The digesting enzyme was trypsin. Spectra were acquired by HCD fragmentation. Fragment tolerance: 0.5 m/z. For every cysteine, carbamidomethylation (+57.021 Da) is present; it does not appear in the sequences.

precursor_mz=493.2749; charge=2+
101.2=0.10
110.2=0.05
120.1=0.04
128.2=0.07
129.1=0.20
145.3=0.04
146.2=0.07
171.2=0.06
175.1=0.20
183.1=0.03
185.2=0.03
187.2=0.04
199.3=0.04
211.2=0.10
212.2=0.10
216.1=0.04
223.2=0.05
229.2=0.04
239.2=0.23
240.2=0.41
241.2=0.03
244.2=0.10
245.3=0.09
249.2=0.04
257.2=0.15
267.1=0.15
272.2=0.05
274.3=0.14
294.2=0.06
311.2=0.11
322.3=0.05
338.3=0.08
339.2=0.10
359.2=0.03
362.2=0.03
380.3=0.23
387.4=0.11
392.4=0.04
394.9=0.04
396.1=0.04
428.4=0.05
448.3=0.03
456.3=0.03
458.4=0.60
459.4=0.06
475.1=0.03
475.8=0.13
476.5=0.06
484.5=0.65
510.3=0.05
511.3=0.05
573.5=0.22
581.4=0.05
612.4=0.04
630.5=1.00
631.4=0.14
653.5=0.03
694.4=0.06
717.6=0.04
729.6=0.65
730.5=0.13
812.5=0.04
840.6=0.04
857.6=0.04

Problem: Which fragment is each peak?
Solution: 175.1: y1 +R; 274.3: y2 +V; 387.4: y3 +I; 458.4: y4 +A; 573.5: y5 +D; 630.5: y6 +G; 729.6: y7 +V; 857.6: y8 +Q; 257.2: b2 +QQ; 612.4: y6-H2O; 840.6: y8-NH3; 239.2: b2-H2O; 240.2: b2-NH3; 338.3: b3-H2O; 339.2: b3-NH3; 510.3: b5-H2O; 581.4: b6-H2O; 694.4: b7-H2O; 101.2: a1; 229.2: a2; 484.5: p-H2O++; 459.4: y4 isotope; 631.4: y6 isotope; 730.5: y7 isotope

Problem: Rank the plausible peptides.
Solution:
  QQVGDAIVR	very high

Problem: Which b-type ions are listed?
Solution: b2.